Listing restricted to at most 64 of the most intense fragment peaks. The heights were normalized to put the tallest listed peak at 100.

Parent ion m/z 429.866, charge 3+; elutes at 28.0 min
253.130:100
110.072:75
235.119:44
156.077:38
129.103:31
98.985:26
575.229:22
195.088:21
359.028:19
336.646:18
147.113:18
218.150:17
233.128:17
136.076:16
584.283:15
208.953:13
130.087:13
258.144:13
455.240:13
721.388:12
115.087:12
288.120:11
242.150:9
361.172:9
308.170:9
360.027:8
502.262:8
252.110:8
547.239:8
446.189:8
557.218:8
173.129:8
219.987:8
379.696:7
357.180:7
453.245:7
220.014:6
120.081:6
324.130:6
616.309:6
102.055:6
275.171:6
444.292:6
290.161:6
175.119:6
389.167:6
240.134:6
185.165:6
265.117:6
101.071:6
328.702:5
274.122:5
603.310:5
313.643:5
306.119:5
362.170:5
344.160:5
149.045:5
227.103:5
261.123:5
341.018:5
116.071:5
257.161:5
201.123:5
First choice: GGHHGEPYTVPH
Confidence: near certain
Other possibilities: none found
Modified residues: none
Formula: C57H78N18O17
Calculated mass: 1286.5792 Da
Cleavages seen: 8 of 11
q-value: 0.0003
Taxon: Drosophila melanogaster
Neutral mass: 1286.576 Da
Peptide ends: one end was not made by the enzyme
Stretches of unproven order: G1-H3, T9-V10
Peak annotations:
E immonium: 102.06
H immonium: 110.07
Y immonium: 136.08
y1: 156.08
int. TV-28: 173.13
b4(2+): 195.09
int. TV: 201.12
int. EP: 227.10
int. PY-28: 233.13
y2-18: 235.12
b3: 252.11
y2: 253.13
int. PY: 261.12
int. YT: 265.12
b6(2+): 288.12
int. HGE-18: 306.12
int. HGE: 324.13
b7(2+): 336.65
int. PYT-18: 344.16
y6(2+): 357.18
a4: 361.17
int. PYT: 362.17
b4: 389.17
b5: 446.19
y4: 453.25
a6: 547.24
b6-18: 557.22
b6: 575.23
y5: 616.31

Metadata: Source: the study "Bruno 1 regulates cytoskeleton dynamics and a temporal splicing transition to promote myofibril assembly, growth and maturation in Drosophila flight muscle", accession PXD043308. Sample from Drosophila melanogaster. Experimental condition: material: flight muscle. Digestion protease: trypsin. Tandem mass spectra were obtained on Q Exactive HF by means of HCD fragmentation.